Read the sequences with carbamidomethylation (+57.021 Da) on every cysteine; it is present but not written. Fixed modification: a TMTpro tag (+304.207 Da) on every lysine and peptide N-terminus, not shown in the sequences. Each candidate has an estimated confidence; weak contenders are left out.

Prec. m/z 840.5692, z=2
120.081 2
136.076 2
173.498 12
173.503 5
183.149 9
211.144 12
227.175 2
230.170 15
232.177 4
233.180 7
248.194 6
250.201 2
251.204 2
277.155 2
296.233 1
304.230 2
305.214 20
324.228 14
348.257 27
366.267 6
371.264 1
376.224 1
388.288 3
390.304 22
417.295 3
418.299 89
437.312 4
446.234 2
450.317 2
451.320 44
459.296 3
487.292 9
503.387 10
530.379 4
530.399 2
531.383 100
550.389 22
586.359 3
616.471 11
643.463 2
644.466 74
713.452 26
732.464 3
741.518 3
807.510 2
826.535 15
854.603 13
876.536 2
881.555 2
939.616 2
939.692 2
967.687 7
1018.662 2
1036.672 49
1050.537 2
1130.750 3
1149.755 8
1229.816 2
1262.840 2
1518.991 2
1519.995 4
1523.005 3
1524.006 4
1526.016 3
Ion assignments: y1 451.32, y2 550.39, y3 713.45, y4 826.54, y5 939.62, y6 1036.67, y7 1149.76, y8 1262.84, b1 418.30, b2 531.38, b3 644.47, b4 741.52, b5 854.60, b6 967.69, b7 1130.75, b8 1229.82, a1 390.30, a2 503.39, a3 616.47, a6 939.69, internal IP-CO 183.15, internal IP 211.14, internal II 227.18, internal IY 277.16, internal IIP 324.23, internal IYV 376.22, internal IIPI 437.31, internal PIIY 487.29, internal PIIYV 586.36, imm(Y) 136.08, intact tag 305.21
Rank 1: LIIPIIYVK (prob. 99%)
Error: -0.5 ppm
Explained intensity: 80%
Protein match: Glycogen synthase kinase-3 alpha (Gsk3a, P18265)
Taxon: Rattus norvegicus
Neutral mass: 1679.124 Da
Stretches of unproven order: none

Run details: The sample was sourced from Rattus norvegicus. The sample: material: whole brain. Digestion was done with trypsin. Instrument: Orbitrap Fusion (fragmentation by HCD).